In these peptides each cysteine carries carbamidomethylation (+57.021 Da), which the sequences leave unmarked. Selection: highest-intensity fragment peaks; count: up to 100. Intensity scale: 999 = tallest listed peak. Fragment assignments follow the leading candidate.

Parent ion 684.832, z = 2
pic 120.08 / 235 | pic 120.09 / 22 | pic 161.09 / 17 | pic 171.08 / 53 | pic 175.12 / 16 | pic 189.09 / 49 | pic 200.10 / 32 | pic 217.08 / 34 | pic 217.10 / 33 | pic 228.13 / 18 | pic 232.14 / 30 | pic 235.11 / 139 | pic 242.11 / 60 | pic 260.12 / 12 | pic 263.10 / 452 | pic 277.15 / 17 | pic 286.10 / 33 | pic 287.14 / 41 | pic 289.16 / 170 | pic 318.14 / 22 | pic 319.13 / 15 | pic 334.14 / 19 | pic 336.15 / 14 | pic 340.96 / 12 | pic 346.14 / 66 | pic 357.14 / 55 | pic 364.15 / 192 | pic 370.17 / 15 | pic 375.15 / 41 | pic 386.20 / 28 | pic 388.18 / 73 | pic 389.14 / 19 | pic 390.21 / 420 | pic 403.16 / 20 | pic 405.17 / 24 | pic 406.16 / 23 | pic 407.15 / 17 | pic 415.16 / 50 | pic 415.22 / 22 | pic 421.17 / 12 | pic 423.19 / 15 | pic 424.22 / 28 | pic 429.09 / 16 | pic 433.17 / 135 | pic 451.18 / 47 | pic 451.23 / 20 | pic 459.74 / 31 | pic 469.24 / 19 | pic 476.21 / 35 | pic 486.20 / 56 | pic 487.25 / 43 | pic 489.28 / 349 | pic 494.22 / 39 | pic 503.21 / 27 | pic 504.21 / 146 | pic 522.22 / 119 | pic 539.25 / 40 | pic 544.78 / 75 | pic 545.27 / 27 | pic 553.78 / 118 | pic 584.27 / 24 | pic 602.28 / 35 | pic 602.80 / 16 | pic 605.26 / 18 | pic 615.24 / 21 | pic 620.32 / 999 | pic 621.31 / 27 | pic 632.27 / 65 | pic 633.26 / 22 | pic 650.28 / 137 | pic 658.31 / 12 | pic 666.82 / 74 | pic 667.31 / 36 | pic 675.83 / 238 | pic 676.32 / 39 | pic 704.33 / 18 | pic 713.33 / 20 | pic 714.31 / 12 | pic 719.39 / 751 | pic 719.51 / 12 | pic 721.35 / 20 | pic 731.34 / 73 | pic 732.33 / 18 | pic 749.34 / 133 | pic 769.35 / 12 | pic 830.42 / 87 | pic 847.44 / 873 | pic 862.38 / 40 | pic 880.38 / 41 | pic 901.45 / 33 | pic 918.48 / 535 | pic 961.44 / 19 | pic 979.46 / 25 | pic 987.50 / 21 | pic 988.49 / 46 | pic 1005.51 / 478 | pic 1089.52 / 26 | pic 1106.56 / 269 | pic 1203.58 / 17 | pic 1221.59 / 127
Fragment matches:
* 620.32 = y6
* 847.44 = y8
* 719.39 = y7
* 918.48 = y9
* 1005.51 = y10
* 263.10 = b2
* 390.21 = y4
* 489.28 = y5
* 1106.56 = y11
* 675.83 = precursor-H2O^2
* 120.08 = immonium F
* 364.15 = b3
* 289.16 = y3
* 504.21 = b5-H2O
* 235.11 = a2
* 650.28 = b6
* 433.17 = b4-H2O
* 749.34 = b7
* 1221.59 = y12
* 522.22 = b5
* 553.78 = y11^2
* 830.42 = y8-NH3
* 544.78 = y11-H2O^2
* 388.18 = TSAQ internal
* 731.34 = b7-H2O
* 346.14 = b3-H2O
* 632.27 = b6-H2O
* 242.11 = TSA-H2O internal
* 171.08 = TS-H2O internal
* 189.09 = TS internal
* 451.18 = b4
* 988.49 = y10-NH3
* 287.14 = SAQ internal
* 375.15 = DTSA internal
* 880.38 = b8
* 862.38 = b8-H2O
* 494.22 = a5
* 676.32 = precursor-NH3^2
* 217.08 = DT internal
* 901.45 = y9-NH3
* 200.10 = AQ internal
* 459.74 = y9^2
* 232.14 = y2
* 424.22 = y8^2
* 386.20 = SAQV internal
* 545.27 = y11-NH3^2
* 979.46 = b9
* 415.22 = y8-H2O^2
* 987.50 = y10-H2O
* 451.23 = y9-NH3^2
* 721.35 = a7
* 961.44 = b9-H2O
* 228.13 = QV internal
* 1203.58 = y12-H2O
* 175.12 = y1
* 423.19 = a4
* 336.15 = a3
* 260.12 = TSA internal
Suggested sequence: FDTSAQVMVTGGR
P(correct): 99%
Also possible: none
Modifications: none
Chemical formula: C57H93N17O20S
Calculated monoisotopic mass: 1367.6503 Da
Share of listed intensity explained: 89%
Backbone bonds with an ion: 12 of 12
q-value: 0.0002
Order not fixed by the main ion series: none

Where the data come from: Taxon: Schizosaccharomyces pombe. Peptides were generated by digestion with trypsin. Instrument = LTQ Orbitrap Elite; fragmentation = HCD.